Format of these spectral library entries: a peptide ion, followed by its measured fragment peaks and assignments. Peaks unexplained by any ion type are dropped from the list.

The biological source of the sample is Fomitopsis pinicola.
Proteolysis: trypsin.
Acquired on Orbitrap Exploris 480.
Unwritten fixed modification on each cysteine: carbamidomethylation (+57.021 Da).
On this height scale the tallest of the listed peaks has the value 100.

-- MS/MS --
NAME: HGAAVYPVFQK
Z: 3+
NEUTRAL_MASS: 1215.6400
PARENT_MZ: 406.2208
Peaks
120.081/84 "imm(F)",
129.102/45 "y1-18",
130.086/60 "y1-17",
136.075/100 "imm(Y)",
147.113/14 "y1",
195.088/12 "b2",
258.145/14 "y2-17",
337.162/22 "b4",
408.233/16 "a5",
422.237/17 "y3",
436.231/32 "b5",
599.295/11 "b6",
618.358/22 "y5"
Estimated probability: 99%

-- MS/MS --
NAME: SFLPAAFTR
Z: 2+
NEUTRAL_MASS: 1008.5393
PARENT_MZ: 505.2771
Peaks
120.081/11 "imm(F)",
158.092/7 "y1-17",
175.119/10 "y1",
207.112/76 "a2",
235.107/54 "b2",
331.684/28 "y6^2+",
494.272/15 "y4",
565.308/23 "y5",
662.362/100 "y6",
775.451/16 "y7"
Estimated probability: 99%

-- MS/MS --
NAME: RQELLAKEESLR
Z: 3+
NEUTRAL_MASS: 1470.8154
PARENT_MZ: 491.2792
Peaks
175.120/29 "y1",
375.237/20 "y3",
381.209/13 "y6^2+",
414.208/40 "b3",
504.278/38 "y4",
527.293/54 "b4",
612.384/17 "a5",
633.320/100 "y5",
640.377/40 "b5",
683.421/25 "a6",
711.416/46 "b6",
761.421/26 "y6",
832.457/26 "y7"
Estimated probability: 99%

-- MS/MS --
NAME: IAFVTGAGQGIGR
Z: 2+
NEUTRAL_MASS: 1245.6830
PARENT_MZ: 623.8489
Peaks
120.081/56 "imm(F)",
157.134/13 "a2",
159.077/3 "int(TG)",
175.119/4 "y1",
185.128/40 "b2",
191.118/3 "int(AF-28)",
201.123/3 "int(VT)",
219.114/6 "int(AF)",
219.149/19 "int(FV-28)",
232.140/5 "y2",
247.144/9 "int(FV)",
318.181/4 "int(AFV)",
332.197/25 "b3",
348.192/2 "int(FVT)",
402.246/5 "y4",
408.721/2 "y9^2+",
419.231/2 "int(AFVT)",
522.786/2 "y11-18^2+",
523.285/2 "y11-18^2+ 13C",
587.328/17 "y6",
658.364/10 "y7",
715.385/45 "y8",
799.402/3 "y9-17",
816.432/100 "y9",
915.498/34 "y10",
1062.567/20 "y11",
1133.606/7 "y12"
Estimated probability: 99%